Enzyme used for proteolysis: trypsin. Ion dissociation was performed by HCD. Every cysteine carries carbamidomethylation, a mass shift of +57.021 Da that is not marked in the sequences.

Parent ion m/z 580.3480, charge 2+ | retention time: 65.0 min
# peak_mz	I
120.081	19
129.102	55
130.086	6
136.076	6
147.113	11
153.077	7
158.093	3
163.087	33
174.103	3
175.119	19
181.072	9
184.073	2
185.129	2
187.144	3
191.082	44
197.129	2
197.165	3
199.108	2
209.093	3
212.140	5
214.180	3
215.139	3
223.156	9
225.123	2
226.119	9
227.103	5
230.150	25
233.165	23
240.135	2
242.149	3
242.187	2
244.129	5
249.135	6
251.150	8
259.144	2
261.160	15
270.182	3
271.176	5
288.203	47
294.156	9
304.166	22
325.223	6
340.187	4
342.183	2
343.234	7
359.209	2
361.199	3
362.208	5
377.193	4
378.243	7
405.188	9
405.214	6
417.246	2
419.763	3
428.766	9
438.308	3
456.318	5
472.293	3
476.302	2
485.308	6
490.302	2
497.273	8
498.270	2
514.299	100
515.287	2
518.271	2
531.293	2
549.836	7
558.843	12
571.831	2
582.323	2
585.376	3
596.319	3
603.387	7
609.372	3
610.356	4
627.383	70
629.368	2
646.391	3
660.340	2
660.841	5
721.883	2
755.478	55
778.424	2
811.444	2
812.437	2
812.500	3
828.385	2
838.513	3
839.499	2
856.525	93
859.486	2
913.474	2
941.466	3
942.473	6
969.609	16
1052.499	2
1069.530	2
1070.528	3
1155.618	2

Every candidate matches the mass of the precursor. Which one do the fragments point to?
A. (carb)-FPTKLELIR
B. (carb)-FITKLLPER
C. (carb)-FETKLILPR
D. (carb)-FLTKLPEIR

Answer: D, (carb)-FLTKLPEIR.

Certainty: almost certain
Assignments: 120.081: immonium F, 158.093: y1-NH3, 163.087: a1, 175.119: y1, 187.144: int(LT-CO), 191.082: b1, 197.129: int(LT-H2O), 199.108: int(PE-CO), 209.093: int(PE-H2O), 212.140: int(TK-H2O), 215.139: int(LT), 227.103: int(PE), 230.150: int(TK), 242.187: int(KL), 271.176: y2-NH3, 288.203: y2, 304.166: b2, 325.223: int(LTK-H2O), 340.187: int(LPE), 343.234: int(LTK), 378.243: y6++, 405.214: b3, 417.246: y3, 419.763: y7-H2O++, 428.766: y7++, 456.318: int(LTKL), 476.302: y8-H2O++, 485.308: y8++, 497.273: y4-NH3, 514.299: y4, 571.831: prec-NH3++, 609.372: y5-H2O, 610.356: y5-NH3, 627.383: y5, 629.368: b5-NH3, 646.391: b5, 755.478: y6, 838.513: y7-H2O, 839.499: y7-NH3, 856.525: y7, 969.609: y8